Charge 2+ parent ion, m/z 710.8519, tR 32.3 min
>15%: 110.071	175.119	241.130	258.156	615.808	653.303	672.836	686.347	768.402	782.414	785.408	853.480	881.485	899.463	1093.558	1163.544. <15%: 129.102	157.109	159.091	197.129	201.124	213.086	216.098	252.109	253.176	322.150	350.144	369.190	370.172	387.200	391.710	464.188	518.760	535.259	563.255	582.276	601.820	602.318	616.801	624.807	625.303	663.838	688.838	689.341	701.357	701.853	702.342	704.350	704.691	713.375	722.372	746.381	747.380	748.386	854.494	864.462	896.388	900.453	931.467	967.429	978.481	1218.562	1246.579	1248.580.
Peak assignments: 175.119 -> y(1) +R | 653.303 -> y(4) +YWE | 896.388 -> y(7) +GAD | 967.429 -> y(8) +A | 1163.544 -> y(10) +PV | 582.276 -> y(10)^2 | 258.156 -> b(2) +TR | 768.402 -> b(8) | 931.467 -> b(9) +Y | 1246.579 -> b(11) +WE | 157.109 -> y(1)-H2O | 241.130 -> b(2)-NH3 | 701.853 -> parent-H2O^2 | 702.342 -> parent-NH3^2 | 159.091 -> imm. W
Putative IDs: {"TRPVAGADYWER": "confident, 99%"}
Modifications: none; Precursor error: -0.2 ppm; Intensity explained: 33%; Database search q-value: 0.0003; Protein's organism: Paracoccus denitrificans; Measured neutral mass: 1419.689 Da; Residues whose order the peaks leave open: T1-R2, P3-V4, G6-D8, W10-E11
Probably mixed in: RPDQTIAVPDHNVPTTPDR (3+, m/z 710.36): 369.190 -> b(3) | 387.200 -> y(3) | 686.347 -> y(6) | 782.414 -> b(7) | 881.485 -> b(8) | 899.463 -> y(8) | 1093.558 -> b(10)

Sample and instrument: Material from Paracoccus denitrificans SD1 was analysed. The sample: material: cells. The digestion used trypsin. The measurements used Orbitrap Exploris 480 as the mass spectrometer and HCD for fragmentation.